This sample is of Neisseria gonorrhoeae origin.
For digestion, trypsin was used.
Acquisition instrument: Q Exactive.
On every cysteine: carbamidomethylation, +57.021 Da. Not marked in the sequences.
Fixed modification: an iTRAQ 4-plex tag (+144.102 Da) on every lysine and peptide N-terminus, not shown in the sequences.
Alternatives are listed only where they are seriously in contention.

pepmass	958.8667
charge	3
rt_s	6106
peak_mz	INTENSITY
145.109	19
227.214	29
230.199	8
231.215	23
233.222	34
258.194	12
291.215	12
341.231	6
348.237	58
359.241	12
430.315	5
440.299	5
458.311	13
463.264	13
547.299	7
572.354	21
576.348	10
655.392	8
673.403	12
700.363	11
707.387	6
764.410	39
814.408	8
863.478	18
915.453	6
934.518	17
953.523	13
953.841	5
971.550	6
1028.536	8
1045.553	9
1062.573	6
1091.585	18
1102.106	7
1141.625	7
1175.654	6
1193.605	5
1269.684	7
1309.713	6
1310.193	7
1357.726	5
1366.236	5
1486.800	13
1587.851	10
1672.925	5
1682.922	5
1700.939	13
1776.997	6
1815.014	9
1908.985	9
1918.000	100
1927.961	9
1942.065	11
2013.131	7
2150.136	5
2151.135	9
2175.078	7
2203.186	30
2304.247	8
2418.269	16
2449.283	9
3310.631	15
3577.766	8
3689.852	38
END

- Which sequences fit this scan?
  LTVNTPAEEKDTLLQAVGMLNGK
Posterior probability: 99%

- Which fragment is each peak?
  145.109: cleaved tag, 230.199: a1, 258.194: b1, 291.215: y1, 341.231: b2-H2O, 348.237: y2, 359.241: b2, 430.315: a3, 440.299: b3-H2O, 458.311: b3, 572.354: b4, 655.392: b5-H2O, 673.403: b5, 814.408: int PAEEKD, 971.550: b15++, 1141.625: b19-H2O++, 1486.800: b11, 1587.851: b12, 1682.922: b13-H2O, 1700.939: b13, 1942.065: b15, 2013.131: b16

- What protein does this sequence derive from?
  Cell division protein ZapA (zapA, A0A1D3HB09), residues 15 to 37 (shared; other genes: 1).

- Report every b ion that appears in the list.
  b1, b2, b3, b4, b5, b11, b12, b13, b15 and b16.

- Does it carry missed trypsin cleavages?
  No cut occurred after K10, so the count is 1.

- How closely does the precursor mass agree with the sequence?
  The theoretical m/z is 958.8705, which gives an error of -4.0 ppm.